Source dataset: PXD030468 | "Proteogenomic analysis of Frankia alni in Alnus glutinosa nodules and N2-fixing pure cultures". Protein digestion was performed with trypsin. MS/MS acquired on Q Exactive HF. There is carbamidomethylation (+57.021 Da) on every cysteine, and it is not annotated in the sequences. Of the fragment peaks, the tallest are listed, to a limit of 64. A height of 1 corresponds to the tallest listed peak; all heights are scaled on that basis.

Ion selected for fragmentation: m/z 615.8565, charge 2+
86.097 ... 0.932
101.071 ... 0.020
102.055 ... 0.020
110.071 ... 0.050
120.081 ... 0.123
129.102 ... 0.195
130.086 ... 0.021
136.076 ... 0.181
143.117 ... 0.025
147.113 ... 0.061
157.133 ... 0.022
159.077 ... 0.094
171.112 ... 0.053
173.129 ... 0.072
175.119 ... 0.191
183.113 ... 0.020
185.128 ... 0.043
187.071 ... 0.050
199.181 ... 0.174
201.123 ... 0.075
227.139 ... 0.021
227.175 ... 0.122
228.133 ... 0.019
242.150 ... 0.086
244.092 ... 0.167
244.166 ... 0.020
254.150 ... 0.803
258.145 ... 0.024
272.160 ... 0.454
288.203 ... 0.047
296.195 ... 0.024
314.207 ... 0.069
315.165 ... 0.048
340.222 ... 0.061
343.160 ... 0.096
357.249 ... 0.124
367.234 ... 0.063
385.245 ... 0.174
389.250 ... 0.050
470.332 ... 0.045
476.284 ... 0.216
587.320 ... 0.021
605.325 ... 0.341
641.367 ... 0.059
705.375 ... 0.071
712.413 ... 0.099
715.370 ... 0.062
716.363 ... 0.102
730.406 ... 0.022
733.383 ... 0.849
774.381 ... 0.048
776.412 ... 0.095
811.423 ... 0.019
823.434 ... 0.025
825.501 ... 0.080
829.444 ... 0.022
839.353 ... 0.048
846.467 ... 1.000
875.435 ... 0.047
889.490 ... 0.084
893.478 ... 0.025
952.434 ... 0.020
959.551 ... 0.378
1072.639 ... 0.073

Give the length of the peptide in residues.
11 residues.

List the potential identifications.
ASLLLQESTLR - 0.99

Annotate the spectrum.
175.119 [y1] | 288.203 [y2] | 389.250 [y3] | 476.284 [y4] | 605.325 [y5] | 733.383 [y6] | 846.467 [y7] | 959.551 [y8] | 1072.639 [y9] | 159.077 [b2] | 272.160 [b3] | 385.245 [b4] | 587.320 [y5-H2O] | 715.370 [y6-H2O] | 716.363 [y6-NH3] | 829.444 [y7-NH3] | 254.150 [b3-H2O] | 367.234 [b4-H2O] | 244.166 [a3] | 357.249 [a4] | 173.129 [int. SL-CO] | 183.113 [int. SL-H2O] | 199.181 [int. LL-CO] | 201.123 [int. SL] | 227.175 [int. LL] | 242.150 [int. LQ] | 296.195 [int. SLL-H2O] | 314.207 [int. SLL] | 86.097 [immonium L/I] | 101.071 [immonium Q] | 102.055 [immonium E]

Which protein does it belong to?
Nitrogenase molybdenum-iron protein beta chain (nifK, Q0RAV6), residues 298 to 308.